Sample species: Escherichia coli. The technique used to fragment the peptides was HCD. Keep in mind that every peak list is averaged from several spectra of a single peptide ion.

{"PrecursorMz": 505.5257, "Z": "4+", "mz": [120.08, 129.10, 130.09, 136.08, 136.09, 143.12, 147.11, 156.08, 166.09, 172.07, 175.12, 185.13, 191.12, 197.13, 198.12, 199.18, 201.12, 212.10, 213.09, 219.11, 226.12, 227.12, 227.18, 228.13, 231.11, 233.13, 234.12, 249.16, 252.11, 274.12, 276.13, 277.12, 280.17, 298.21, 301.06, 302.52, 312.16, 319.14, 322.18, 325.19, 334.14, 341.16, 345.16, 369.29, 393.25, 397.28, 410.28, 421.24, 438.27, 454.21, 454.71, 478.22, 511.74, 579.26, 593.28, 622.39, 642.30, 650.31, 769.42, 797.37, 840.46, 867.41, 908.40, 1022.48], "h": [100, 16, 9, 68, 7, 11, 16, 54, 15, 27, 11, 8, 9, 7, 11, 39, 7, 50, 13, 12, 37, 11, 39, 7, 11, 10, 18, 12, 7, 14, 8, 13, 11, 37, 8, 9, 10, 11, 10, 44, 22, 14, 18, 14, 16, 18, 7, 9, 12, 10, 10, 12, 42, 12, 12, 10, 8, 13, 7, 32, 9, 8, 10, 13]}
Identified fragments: 156.08 = y1 +H | 227.12 = y2 +A | 341.16 = y3 +N | 478.22 = y4 +H | 579.26 = y5 +T | 650.31 = y6 +A | 797.37 = y7 +F | 1022.48 = y9 +PQ | 511.74 = y9(2+) | 593.28 = y10(2+) +Y | 227.18 = b2 +LL | 298.21 = b3 +A | 397.28 = b4 +V | 908.40 = y8-17 | 454.21 = y8-18(2+) | 454.71 = y8-17(2+) | 199.18 = a2 | 369.29 = a4 | 185.13 = internal LA | 191.12 = internal FA-28 | 197.13 = internal VP | 198.12 = internal PQ-28 | 212.10 = internal PN | 219.11 = internal FA | 226.12 = internal PQ | 228.13 = internal NL | 252.11 = internal HN | 276.13 = internal QF | 325.19 = internal PNL | 438.27 = internal PNLI | 120.08 = F immonium | 136.08 = Y immonium
Top candidate: LLAVPNLIYPQFATHNAH
Conf.: 99%
PTMs: none; Intensity explained: 67%; Bonds covered: 12 of 17; Stretches of unproven order: P5-I8, P10-Q11